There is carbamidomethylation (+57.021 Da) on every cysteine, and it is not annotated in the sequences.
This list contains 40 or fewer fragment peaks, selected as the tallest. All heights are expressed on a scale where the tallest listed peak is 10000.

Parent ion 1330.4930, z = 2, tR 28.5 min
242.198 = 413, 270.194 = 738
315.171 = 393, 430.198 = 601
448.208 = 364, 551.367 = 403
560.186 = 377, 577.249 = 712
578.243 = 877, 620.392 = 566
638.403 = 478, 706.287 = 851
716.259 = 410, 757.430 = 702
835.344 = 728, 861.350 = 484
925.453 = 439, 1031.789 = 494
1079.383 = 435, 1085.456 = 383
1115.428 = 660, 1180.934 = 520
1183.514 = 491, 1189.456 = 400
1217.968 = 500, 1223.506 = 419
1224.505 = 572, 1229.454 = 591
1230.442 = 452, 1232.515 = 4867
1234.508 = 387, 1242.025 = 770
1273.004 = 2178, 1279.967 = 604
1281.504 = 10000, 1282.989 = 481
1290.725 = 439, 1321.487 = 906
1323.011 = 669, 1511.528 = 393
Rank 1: RLPALS[+79.9663]HS[+79.9663]EGEEDEDEEEDEGK, probability 0.90
Modifications: phosphorylation on S6 and phosphorylation on S8 | Formula: C100H156N28O53P2 | Precursor mass error: -5.0 ppm | Backbone bonds with an ion: 7 of 21 | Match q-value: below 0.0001 | From protein: Peregrin (BRPF1, P55201) | Residues: 455-476 | Organism: Homo sapiens | Neutral mass: 2658.971 Da | Order not fixed by the main ion series: R1-L2, P3-L5, S6-D13, E14-D15, D19-K22
What each peak is:
a2: 242.20
b2: 270.19
y3-H2O: 315.17
y4-H2O: 430.20
y4: 448.21
b5: 551.37
y5: 577.25
b6-H3PO4: 620.39
y6: 706.29
y7: 835.34
y9: 1079.38
b19-H3PO4(2+): 1115.43
prec-H3PO4(2+): 1281.50
prec-H2O(2+): 1321.49

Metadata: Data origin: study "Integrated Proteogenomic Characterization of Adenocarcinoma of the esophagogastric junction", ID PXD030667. This sample is of Homo sapiens origin. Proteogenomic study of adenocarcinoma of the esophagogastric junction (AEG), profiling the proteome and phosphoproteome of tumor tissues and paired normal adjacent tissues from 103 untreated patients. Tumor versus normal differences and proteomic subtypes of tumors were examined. Enzyme used for proteolysis: trypsin. The measurements were made on autoflex.